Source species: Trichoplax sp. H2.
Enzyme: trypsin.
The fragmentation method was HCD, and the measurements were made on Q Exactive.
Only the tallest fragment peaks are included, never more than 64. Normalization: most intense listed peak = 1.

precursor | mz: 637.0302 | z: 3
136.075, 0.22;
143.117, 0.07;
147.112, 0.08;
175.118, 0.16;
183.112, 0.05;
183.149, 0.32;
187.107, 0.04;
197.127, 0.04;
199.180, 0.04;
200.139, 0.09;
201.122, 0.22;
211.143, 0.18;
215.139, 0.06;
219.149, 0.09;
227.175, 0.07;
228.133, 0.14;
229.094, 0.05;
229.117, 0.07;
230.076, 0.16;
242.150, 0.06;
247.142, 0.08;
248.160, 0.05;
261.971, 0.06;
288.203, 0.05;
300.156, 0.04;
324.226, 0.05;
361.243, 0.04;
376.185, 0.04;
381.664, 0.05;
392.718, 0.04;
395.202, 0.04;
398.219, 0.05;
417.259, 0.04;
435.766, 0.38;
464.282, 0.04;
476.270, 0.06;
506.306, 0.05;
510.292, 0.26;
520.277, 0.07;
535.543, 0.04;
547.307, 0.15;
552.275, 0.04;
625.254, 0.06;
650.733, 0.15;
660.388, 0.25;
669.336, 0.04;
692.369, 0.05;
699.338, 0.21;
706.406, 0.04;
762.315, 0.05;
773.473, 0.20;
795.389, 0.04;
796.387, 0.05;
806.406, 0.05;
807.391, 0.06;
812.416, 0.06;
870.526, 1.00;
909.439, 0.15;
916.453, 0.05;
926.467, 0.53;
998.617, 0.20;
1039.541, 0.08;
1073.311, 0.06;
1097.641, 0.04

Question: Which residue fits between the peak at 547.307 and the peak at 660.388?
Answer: They sit 113.081 apart, and that matches leucine or isoleucine (L/I) (residue mass 113.084).

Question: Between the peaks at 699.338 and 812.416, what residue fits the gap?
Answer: The match is leucine or isoleucine (L/I): gap 113.078, residue mass 113.084.

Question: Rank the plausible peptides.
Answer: KDGGLGGNLNIPLLADITK (99%)

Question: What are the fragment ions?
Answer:
147.112  y1
248.160  y2
361.243  y3
476.270  y4
547.307  y5
660.388  y6
773.473  y7
870.526  y8
435.766  y8 2+
1097.641  y10
699.338  b8
812.416  b9
926.467  b10
1039.541  b11
520.277  b11 2+
795.389  b9-NH3
909.439  b10-NH3
183.149  internal IP-CO
197.127  internal IT-H2O
199.180  internal LL-CO
200.139  internal NL-CO
201.122  internal DI-CO
211.143  internal IP
215.139  internal IT
227.175  internal LL
228.133  internal NL
229.094  internal GGN
229.117  internal DI
230.076  internal DGG
300.156  internal LAD
324.226  internal IPL
510.292  internal PLLAD